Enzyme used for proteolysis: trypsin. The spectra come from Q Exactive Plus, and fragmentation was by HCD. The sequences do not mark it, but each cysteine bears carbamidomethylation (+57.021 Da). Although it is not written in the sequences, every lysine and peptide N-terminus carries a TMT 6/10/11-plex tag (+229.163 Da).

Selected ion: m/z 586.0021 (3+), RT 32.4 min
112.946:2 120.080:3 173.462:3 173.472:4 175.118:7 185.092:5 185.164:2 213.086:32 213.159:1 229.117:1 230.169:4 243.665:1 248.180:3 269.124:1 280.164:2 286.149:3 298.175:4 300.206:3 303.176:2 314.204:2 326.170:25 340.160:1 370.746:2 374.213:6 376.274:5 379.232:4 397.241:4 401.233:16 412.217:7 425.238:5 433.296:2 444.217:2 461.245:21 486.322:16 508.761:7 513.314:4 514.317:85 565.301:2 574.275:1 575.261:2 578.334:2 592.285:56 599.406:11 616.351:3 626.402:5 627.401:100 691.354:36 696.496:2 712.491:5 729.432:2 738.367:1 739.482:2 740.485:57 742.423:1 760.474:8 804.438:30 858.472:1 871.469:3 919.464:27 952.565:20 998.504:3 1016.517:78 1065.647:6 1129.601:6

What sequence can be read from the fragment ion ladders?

Taking the precursor at m/z 586.0021 with its charge of 3+, we get a neutral mass of 1754.984 Da.

The y-ion series, read from the C-terminus, with a start of 19.018 (water plus a proton):
y1 175.118: +156.100 = R
y2 303.176: +128.058 = Q
y3 374.213: +71.037 = A
y4 461.245: +87.032 = S
y5 592.285: +131.040 = M
y6 691.354: +99.069 = V
y7 804.438: +113.084 = L/I
y8 919.464: +115.026 = D
y9 1016.517: +97.053 = P
y10 1129.601: +113.084 = L/I
Gap between the last y ion and the whole peptide (MH+): 626.39 = an unread stretch

b fragments, read from the N-terminus, starting with one proton (1.007):
b2 401.233: +400.226 = a gap that may be G + N, after taking off the terminal +229.16 (this step gives no order)
b3 514.317: +113.084 = L/I
b4 627.401: +113.084 = L/I
b5 740.485: +113.084 = L/I
b7 952.565: +212.080 = a gap that may be D + P (this step gives no order)
b8 1065.647: +113.082 = L/I

Result: [400.226]LLLPDLVMSAQR, incomplete where a mass is shown. Each L may be isoleucine.

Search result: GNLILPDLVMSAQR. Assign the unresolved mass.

Gap 400.226 -> [+229.1629]-GN (400.227)
Whole peptide: calculated 1754.992 Da, measured 1754.984.

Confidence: firm
Labelled peaks:
175.118 y1
185.092 int PD-CO
185.164 int LV-CO
213.086 int PD
213.159 int LV
229.117 int DL
230.169 tag ion
286.149 y2-NH3
303.176 y2
326.170 int LPD
374.213 y3
401.233 b2
425.238 int PDLV
444.217 y4-NH3
461.245 y4
486.322 a3
508.761 y9^2
514.317 b3
565.301 y10^2
574.275 y5-H2O
575.261 y5-NH3
592.285 y5
599.406 a4
627.401 b4
691.354 y6
712.491 a5
740.485 b5
804.438 y7
919.464 y8
952.565 b7
998.504 y9-H2O
1016.517 y9
1065.647 b8
1129.601 y10